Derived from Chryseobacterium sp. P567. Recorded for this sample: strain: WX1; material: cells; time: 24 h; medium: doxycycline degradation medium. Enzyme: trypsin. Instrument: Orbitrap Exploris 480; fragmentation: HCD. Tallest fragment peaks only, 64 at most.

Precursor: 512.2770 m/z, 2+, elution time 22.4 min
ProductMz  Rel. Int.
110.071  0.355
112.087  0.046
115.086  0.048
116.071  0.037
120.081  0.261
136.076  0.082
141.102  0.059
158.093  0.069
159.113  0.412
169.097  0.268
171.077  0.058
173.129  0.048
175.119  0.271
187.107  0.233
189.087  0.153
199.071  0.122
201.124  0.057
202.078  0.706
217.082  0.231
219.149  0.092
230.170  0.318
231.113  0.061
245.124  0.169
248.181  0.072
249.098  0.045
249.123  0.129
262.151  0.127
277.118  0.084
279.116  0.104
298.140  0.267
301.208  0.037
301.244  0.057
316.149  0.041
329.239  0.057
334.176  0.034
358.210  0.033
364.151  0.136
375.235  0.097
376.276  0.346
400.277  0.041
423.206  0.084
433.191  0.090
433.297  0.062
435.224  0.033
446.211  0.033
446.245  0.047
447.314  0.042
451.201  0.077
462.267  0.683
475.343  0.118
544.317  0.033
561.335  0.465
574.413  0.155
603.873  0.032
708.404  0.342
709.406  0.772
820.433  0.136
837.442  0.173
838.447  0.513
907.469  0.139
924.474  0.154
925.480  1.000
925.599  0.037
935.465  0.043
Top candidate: VSEFVSLSR
Estimated confidence: secure, 99%
Next best: n/a
Monoisotopic mass: 1022.5397 Da
Intensity explained: 38%
Backbone bonds with an ion: 8 of 8
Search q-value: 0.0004
Protein match: Ribonuclease R (rnr, A0A411DS81)
Precursor neutral mass: 1022.539 Da
Residues the ladder does not order: none
Peak assignments:
112.087 imm R-17
120.081 imm F
158.093 y1-17
159.113 a2
169.097 b2-18
175.119 y1
187.107 b2
245.124 y2-17
262.151 y2
298.140 b3-18
316.149 b3
334.176 int. FVS
358.210 y3-17
364.151 int. SEF
375.235 y3
462.267 y4
561.335 y5
708.404 y6
837.442 y7
924.474 y8